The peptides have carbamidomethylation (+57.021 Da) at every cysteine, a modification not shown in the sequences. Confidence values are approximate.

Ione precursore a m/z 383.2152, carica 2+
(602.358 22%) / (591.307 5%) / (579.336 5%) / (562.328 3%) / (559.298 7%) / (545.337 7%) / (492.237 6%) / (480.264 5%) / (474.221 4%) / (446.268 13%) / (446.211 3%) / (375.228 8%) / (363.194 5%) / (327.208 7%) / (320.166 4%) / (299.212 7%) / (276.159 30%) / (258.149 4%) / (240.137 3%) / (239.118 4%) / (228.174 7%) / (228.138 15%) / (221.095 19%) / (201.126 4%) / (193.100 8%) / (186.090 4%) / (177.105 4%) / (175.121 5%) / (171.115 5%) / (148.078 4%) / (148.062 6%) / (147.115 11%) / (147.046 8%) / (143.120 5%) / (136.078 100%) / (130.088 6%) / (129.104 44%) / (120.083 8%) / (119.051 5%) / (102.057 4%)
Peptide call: YGVAVKE
Certainty: secure, 99%
Calculated mass: 764.4069 Da
Precursor mass error: +11.7 ppm
Intensity explained: 64%
Backbone bonds with an ion: 6 of 6
Precursor neutral mass: 764.416 Da
Peak labels: immonium Y at 136.078; y2 at 276.159; y6 at 602.358; b2 at 221.095; internal-GVA at 228.138; y4 at 446.268; a2 at 193.100; y3 at 375.228; internal-VK at 228.174; y5 at 545.337; internal-AVK at 299.212; internal-GVAV at 327.208; y1 at 148.062; internal-VA-CO at 143.120; internal-VA at 171.115; b3 at 320.166; immonium E at 102.057; y2-H2O at 258.149
Further peaks fit a co-eluting peptide: KMDALVESEK (3+, m/z 383.87): y1 at 147.115; y3 at 363.194; b4 at 446.211; y4 at 492.237; b5 at 559.298; y5 at 591.307

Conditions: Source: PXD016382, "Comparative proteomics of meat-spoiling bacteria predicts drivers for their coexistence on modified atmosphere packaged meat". Sample conditions: material: bacterial cells; medium: meat simulation medium; time: exponential growth phase. Enzymatic digestion was performed using trypsin. Mass spectrometer: Q Exactive HF-X. Fragmentation method: HCD.